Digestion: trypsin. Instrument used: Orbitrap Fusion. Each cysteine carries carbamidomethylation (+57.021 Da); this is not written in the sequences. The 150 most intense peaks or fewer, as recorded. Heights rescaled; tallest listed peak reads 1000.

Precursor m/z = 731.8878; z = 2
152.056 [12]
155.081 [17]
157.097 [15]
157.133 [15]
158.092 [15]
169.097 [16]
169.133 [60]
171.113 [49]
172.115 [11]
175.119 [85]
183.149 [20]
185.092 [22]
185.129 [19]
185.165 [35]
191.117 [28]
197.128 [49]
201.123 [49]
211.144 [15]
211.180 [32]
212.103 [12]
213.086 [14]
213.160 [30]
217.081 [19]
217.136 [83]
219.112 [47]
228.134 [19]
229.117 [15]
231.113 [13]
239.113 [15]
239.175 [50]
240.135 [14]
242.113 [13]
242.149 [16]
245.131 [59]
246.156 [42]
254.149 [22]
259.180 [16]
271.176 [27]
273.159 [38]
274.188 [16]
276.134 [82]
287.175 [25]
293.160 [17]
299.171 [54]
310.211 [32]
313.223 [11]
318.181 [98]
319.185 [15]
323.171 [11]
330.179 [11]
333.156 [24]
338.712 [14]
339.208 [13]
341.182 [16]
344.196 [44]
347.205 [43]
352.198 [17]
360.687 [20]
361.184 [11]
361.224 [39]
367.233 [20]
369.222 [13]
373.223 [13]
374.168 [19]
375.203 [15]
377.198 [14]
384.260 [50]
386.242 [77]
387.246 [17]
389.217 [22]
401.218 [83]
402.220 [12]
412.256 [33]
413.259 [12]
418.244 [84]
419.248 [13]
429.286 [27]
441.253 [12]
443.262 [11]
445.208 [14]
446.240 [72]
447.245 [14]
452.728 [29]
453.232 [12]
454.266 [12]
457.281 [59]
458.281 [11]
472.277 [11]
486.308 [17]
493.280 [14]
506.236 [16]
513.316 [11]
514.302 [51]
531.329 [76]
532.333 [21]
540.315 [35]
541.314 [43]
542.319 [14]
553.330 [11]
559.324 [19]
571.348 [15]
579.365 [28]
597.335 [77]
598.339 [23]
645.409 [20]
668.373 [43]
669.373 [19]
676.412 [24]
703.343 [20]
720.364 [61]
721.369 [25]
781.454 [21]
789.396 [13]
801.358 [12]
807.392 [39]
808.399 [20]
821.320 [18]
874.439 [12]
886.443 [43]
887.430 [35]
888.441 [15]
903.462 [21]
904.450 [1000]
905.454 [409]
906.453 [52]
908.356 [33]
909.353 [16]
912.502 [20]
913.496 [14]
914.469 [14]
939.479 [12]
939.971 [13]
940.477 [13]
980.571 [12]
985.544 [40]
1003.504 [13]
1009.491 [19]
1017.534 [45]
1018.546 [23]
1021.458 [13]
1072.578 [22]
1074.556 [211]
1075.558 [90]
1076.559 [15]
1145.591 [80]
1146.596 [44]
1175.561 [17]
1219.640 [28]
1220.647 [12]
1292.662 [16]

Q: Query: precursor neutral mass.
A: 1461.761 Da, calculated as (m/z − 1.00728) × 2.

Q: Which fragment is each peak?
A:
- y1 +R, 175.119
- y3 +AT, 347.205
- y6 +PFE, 720.364
- y7 +S, 807.392
- y8 +P, 904.450
- y8++, 452.728
- y9 +L, 1017.534
- y10 +G, 1074.556
- y11 +A, 1145.591
- y12 +F, 1292.662
- b2 +GL, 171.113
- b3 +F, 318.181
- b4 +A, 389.217
- b5 +G, 446.240
- b6 +L, 559.324
- y1-NH3, 158.092
- y3-NH3, 330.179
- y6-NH3, 703.343
- y8-H2O, 886.443
- y8-NH3, 887.430
- b6-H2O, 541.314
- a4, 361.224
- a5, 418.244
- a6, 531.329
- internal PS-CO, 157.097
- internal LP-CO, 183.149
- internal PS, 185.092
- internal FA-CO, 191.117
- internal LP, 211.144
- internal FA, 219.112
- internal AGL, 242.149
- internal FAG, 276.134
- internal PFE, 374.168
- internal PFEA, 445.208
- b2 iso1, 172.115
- b3 iso1, 319.185
- a5 iso1, 419.248
- b5 iso1, 447.245
- y8++ iso1, 453.232
- a6 iso1, 532.333
- b6-H2O iso1, 542.319
- y6 iso1, 721.369
- y7 iso1, 808.399
- y8-NH3 iso1, 888.441
- y8 iso1, 905.454
- y8 iso2, 906.453
- y10 iso1, 1075.558
- y10 iso2, 1076.559
- y11 iso1, 1146.596

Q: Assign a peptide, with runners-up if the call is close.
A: GLFAGLPSPFEATR
Assignment confidence: 99%

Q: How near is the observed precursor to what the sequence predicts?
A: By calculation the m/z is 731.8881, which means an error of -0.4 ppm.

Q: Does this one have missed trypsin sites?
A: Missed cleavages: none.